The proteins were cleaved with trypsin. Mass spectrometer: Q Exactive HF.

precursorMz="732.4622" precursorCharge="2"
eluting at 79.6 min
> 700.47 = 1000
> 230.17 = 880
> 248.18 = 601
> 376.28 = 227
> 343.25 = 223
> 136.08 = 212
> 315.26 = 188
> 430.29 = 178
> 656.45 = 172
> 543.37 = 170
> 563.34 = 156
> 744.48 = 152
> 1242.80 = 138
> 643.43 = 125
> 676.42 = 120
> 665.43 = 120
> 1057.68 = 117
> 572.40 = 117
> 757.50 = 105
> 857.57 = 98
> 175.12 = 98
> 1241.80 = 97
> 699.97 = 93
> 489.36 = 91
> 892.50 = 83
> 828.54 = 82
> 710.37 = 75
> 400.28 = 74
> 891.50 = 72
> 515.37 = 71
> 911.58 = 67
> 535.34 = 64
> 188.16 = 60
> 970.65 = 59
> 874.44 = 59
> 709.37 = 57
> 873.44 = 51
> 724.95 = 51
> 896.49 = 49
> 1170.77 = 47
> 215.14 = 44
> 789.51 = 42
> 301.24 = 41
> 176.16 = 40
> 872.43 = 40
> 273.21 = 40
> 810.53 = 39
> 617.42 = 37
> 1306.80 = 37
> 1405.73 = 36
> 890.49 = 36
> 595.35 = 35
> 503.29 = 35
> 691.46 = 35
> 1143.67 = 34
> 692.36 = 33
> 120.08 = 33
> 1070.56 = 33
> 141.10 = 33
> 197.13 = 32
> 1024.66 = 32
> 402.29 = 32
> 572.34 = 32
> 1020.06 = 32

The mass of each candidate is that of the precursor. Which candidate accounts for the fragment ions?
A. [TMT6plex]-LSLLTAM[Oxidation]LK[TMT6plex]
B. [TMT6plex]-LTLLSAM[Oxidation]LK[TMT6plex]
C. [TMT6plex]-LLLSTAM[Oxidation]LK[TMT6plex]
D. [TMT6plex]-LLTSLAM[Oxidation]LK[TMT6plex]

A

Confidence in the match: very high
Assignments:
ion	m/z
intact tag	230.17
a1+	315.26
b1+	343.25
y1+	376.28
a2+	402.29
b2+	430.29
y2+	489.36
a3+	515.37
b3+	543.37
y3-CH4SO+	572.40
y4-CH4SO+	643.43
b4+	656.45
parent-CH4SO++	700.47
y5-CH4SO+	744.48
b5+	757.50
b6-H2O+	810.53
b6+	828.54
y6-CH4SO+	857.57
b7-CH4SO+	911.58
y7-CH4SO+	970.65
b8-CH4SO+	1024.66
y8-CH4SO+	1057.68